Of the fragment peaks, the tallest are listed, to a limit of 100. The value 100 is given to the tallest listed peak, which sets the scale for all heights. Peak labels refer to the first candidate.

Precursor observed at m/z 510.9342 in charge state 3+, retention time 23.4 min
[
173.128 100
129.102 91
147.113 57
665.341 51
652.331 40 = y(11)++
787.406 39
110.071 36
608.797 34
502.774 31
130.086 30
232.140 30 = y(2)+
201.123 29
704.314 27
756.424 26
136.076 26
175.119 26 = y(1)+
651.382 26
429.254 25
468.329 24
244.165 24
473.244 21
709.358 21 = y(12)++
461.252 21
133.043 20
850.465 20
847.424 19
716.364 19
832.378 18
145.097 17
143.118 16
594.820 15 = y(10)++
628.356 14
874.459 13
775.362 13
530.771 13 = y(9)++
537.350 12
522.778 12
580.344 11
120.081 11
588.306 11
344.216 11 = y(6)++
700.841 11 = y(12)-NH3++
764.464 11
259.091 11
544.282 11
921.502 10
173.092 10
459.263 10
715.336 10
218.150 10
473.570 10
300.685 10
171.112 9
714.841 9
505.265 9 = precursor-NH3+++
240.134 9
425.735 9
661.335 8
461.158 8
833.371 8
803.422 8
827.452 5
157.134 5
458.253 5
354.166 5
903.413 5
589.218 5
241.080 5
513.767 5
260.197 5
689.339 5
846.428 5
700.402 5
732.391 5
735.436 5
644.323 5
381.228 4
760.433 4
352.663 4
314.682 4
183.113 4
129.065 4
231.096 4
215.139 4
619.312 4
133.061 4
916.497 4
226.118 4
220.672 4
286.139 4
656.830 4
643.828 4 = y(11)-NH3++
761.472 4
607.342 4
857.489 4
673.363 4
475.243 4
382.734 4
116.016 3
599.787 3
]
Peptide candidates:
1) LNDKDEESRLVGR (90%)
Precursor error: +0.6 ppm | Cleavages seen: 7 of 12 | Order not fixed by the main ion series: D5-E7, S8-V11

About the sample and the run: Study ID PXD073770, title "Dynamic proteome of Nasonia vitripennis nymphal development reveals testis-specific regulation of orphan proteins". The sample under study is from Nasonia vitripennis. Proteolytic enzyme: trypsin. Measured on Q Exactive HF.